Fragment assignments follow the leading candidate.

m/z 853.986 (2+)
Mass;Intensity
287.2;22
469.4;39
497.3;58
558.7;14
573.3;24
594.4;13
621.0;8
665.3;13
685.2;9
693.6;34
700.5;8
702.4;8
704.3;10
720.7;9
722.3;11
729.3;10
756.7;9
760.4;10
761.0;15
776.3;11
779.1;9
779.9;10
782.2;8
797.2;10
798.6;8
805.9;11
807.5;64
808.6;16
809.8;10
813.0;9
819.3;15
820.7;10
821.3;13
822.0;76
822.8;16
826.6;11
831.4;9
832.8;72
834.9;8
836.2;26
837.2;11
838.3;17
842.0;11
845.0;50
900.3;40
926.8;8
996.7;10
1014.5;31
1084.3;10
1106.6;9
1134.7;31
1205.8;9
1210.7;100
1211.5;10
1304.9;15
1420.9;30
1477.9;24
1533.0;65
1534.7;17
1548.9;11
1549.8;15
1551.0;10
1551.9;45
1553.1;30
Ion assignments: 573.3: y5, 702.4: y6 +E, 900.3: y8 +PT, 1014.5: y9 +N, 1210.7: y11 +PV, 1420.9: y13 +PL, 287.2: b1 +[+229.1629]-G, 497.3: b3 +PL, 594.4: b4 +P, 693.6: b5 +V, 807.5: b6 +N, 1134.7: b9 +PTE, 1205.8: b10 +A, 1304.9: b11 +V, 1533.0: b13 +LD, 469.4: a3, 845.0: precursor-18^2+, 808.6: b6 isotope, 1211.5: y11 isotope
Match: [+229.1629]-GPLPVNPTEAVLDR
Match confidence: 99%
Other candidates: none close
Molecular formula: C73[13C]4H128N19[15N]O23
Calculated mass: 1705.9566 Da
Bonds covered: 10 of 13
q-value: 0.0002
Organism: Paratrimastix pyriformis
Neutral mass: 1705.957 Da
Order taken from the database: P2-L3, P7-T8, L12-D13

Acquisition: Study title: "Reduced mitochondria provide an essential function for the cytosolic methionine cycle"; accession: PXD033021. The sample originates from Paratrimastix pyriformis. Experimental condition: material: cells; tmt channels: differential centrifugation subcellular fractions (LOPIT). The protease used was trypsin. Measured on Orbitrap Fusion (CID). Fragment tolerance: 0.5 m/z.